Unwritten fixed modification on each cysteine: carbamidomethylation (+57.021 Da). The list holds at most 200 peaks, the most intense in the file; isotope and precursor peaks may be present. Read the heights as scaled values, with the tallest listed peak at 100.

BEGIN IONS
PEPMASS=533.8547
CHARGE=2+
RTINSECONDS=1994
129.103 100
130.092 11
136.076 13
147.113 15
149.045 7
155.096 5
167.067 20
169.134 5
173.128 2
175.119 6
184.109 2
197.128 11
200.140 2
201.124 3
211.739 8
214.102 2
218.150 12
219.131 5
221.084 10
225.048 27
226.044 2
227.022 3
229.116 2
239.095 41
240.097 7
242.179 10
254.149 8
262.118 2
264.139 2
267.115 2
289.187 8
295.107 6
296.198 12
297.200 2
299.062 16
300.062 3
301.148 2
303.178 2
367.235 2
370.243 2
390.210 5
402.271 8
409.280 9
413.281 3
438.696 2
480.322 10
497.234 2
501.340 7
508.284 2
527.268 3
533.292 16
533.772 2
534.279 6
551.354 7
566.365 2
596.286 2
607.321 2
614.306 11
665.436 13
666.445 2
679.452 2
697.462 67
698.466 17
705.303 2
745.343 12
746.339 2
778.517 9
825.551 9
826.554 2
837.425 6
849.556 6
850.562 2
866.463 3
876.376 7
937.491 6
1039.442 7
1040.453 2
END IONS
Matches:
  AGLKPVVLAAK [99%]
Theoretical neutral mass: 1065.6910 Da
Precursor mass error: +3.6 ppm
Share of listed intensity explained: 47%
Backbone bonds with an ion: 7 of 10
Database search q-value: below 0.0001
Protein: Histidine ammonia-lyase (hutH, Q579E8)
Protein positions: 178-188
Assigned peaks: y_1-H2O (129.103); y_1 (147.113); y_2-H2O (200.140); y_2-NH3 (201.124); y_2 (218.150); y_3 (289.187); internal-PVV (296.198); internal-PVV 13C (297.200); b_4 (370.243); y_4 (402.271); internal-PVVL (409.280); y_8++ (413.281); y_5 (501.340); internal-PVVLAA (551.354); b_6 (566.365); b_7 (665.436); b_7 13C (666.445); y_7 (697.462); y_7 13C (698.466); b_8 (778.517); y_8 (825.551); y_8 13C (826.554); b_9 (849.556); b_9 13C (850.562)

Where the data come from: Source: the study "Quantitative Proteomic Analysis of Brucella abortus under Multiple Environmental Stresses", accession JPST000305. Source organism: Brucella abortus. Conditions of this sample: strain: 104-M; material: cells. Digestion enzyme: trypsin. Instrument for these spectra: Q Exactive.